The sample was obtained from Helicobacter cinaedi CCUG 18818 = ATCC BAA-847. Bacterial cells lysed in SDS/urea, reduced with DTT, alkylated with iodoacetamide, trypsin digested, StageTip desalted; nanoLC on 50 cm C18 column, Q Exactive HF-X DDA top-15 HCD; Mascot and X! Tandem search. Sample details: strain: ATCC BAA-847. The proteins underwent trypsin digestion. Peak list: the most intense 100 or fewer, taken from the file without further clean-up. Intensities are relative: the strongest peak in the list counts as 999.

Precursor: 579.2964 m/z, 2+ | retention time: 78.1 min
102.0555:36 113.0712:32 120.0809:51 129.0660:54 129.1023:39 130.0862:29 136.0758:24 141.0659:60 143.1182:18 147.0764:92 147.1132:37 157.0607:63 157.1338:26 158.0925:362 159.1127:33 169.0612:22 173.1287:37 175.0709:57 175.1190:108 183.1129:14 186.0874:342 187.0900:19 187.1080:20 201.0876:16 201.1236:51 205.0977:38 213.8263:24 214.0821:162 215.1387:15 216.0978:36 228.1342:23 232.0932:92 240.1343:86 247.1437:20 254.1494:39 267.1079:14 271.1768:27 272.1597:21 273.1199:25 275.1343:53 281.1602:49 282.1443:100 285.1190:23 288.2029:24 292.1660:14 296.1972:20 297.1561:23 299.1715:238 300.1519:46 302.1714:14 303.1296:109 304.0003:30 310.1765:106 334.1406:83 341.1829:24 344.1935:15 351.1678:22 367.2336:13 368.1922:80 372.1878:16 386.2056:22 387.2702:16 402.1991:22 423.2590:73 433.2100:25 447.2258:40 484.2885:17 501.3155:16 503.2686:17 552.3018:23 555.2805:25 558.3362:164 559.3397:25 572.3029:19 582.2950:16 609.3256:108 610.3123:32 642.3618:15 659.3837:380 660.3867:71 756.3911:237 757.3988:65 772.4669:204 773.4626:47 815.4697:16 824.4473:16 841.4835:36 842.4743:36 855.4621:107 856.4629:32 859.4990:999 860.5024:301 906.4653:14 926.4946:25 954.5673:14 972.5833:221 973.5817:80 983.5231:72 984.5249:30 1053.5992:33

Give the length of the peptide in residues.
11 residues.

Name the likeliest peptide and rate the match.
SSGAVFGELYK 0.99

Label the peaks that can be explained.
102.0555 (imm. E); 120.0809 (imm. F); 129.1023 (y1-18); 130.0862 (y1-17); 136.0758 (imm. Y); 147.0764 (a2); 147.1132 (y1); 157.0607 (b2-18); 175.0709 (b2); 214.0821 (b3-18); 216.0978 (SGA internal); 228.1342 (GAV internal); 232.0932 (b3); 275.1343 (a4); 285.1190 (b4-18); 292.1660 (y2-18); 303.1296 (b4); 310.1765 (y2); 334.1406 (FGE internal); 402.1991 (b5); 423.2590 (y3); 433.2100 (VFGE internal); 447.2258 (FGEL internal); 552.3018 (y4); 609.3256 (y5); 756.3911 (y6); 757.3988 (y6 13C); 855.4621 (y7); 856.4629 (y7 13C); 926.4946 (y8); 983.5231 (y9); 984.5249 (y9 13C)
Apparently also in the isolation window: NAISITGNVLR (2+), giving 175.1190 (y1); 186.0874 (b2); 288.2029 (y2); 299.1715 (b3); 386.2056 (b4); 387.2702 (y3); 501.3155 (y4); 558.3362 (y5); 659.3837 (y6); 772.4669 (y7); 859.4990 (y8); 972.5833 (y9)